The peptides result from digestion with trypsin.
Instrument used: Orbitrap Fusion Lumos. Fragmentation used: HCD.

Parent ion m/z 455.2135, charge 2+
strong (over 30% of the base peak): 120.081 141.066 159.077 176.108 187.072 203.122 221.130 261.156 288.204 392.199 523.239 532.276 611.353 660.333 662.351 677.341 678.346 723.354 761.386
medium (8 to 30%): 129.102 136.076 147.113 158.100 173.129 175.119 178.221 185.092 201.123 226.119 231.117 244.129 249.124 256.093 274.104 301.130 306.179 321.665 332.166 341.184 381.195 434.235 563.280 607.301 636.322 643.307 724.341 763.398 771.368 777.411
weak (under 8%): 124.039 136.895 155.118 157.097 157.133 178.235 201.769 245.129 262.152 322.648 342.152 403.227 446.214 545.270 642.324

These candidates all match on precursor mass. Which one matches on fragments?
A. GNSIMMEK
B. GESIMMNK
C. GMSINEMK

B

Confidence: very strong, 99%
Assigned peaks: y_1 (147.113) | y_2 (261.156) | y_3 (392.199) | y_4 (523.239) | y_5 (636.322) | y_6 (723.354) | b_2 (187.072) | b_3 (274.104) | y_1-H2O (129.102) | y_2-NH3 (244.129) | b_3-H2O (256.093) | a_2 (159.077) | internal SIM (332.166)